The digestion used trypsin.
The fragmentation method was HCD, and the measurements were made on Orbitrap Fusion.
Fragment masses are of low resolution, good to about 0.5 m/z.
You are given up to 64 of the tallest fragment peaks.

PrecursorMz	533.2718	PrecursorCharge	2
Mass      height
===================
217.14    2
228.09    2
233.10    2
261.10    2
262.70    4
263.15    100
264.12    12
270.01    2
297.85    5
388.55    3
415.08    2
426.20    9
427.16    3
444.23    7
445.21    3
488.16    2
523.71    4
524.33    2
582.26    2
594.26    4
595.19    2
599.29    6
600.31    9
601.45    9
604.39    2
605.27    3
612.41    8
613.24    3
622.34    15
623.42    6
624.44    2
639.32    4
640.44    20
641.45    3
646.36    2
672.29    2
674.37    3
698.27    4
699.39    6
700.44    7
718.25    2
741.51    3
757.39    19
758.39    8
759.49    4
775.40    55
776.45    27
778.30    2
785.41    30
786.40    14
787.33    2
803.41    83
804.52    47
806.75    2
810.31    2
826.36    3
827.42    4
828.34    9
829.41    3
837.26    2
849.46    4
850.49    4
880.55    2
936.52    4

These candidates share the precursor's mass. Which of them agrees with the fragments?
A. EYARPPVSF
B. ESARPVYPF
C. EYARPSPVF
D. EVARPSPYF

Selected: B, ESARPVYPF.

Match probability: 99%
What each peak is: {"b2": 217.14, "y2": 263.15, "y3": 426.20, "b4": 444.23, "b4 iso1": 445.21, "y5": 622.34, "b6": 640.44, "b6 iso1": 641.45, "a7": 775.40, "b7-H2O": 785.41, "b7": 803.41, "b7 iso1": 804.52, "y7": 849.46, "y8": 936.52}